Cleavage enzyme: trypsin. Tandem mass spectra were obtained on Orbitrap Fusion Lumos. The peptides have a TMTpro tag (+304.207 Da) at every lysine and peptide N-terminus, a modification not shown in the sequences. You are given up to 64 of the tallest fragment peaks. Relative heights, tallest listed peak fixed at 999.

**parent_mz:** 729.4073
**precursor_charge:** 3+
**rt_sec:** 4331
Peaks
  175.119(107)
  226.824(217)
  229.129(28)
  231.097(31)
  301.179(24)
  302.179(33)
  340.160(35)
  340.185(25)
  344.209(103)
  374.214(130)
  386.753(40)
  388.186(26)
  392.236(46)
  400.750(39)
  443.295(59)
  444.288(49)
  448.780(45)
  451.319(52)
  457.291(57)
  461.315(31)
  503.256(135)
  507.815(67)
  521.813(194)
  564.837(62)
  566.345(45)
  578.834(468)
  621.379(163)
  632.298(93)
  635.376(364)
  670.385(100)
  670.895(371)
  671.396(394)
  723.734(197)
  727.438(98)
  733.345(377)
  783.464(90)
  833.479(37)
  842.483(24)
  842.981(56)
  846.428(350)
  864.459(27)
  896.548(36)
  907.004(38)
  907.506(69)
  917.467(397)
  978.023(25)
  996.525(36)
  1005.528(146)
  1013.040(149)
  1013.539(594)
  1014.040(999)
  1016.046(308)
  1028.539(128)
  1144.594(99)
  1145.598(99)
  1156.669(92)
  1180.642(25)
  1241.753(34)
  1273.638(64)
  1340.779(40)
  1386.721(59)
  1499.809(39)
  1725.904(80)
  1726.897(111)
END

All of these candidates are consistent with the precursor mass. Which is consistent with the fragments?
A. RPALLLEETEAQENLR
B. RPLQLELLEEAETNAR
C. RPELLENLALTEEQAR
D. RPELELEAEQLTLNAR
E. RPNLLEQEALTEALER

(C)
Compare the matched b and y ions: 3 for A, 4 for B, 25 for C, 9 for D and 3 for E.

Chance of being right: 0.99
Peak identities:
- 175.119: y1
- 374.214: y3
- 503.256: y4
- 632.298: y5
- 733.345: y6
- 846.428: y7
- 917.467: y8
- 1144.594: y10
- 1273.638: y11
- 1386.721: y12
- 1499.809: y13
- 1725.904: y15
- 461.315: b1
- 344.209: b3^2
- 400.750: b4^2
- 457.291: b5^2
- 521.813: b6^2
- 1156.669: b7
- 578.834: b7^2
- 635.376: b8^2
- 1340.779: b9
- 670.895: b9^2
- 727.438: b10^2
- 842.483: b12^2
- 907.004: b13^2
- 229.129: y2-NH3
- 670.385: b3-NH3
- 783.464: b4-NH3
- 392.236: b4-NH3^2
- 896.548: b5-NH3
- 448.780: b5-NH3^2
- 833.479: b12-H2O^2
- 723.734: p-NH3^3
- 231.097: internal TE
- 340.185: internal PEL
- 671.396: b9^2+i
- 907.506: b13^2+i
- 1145.598: y10+i
- 1726.897: y15+i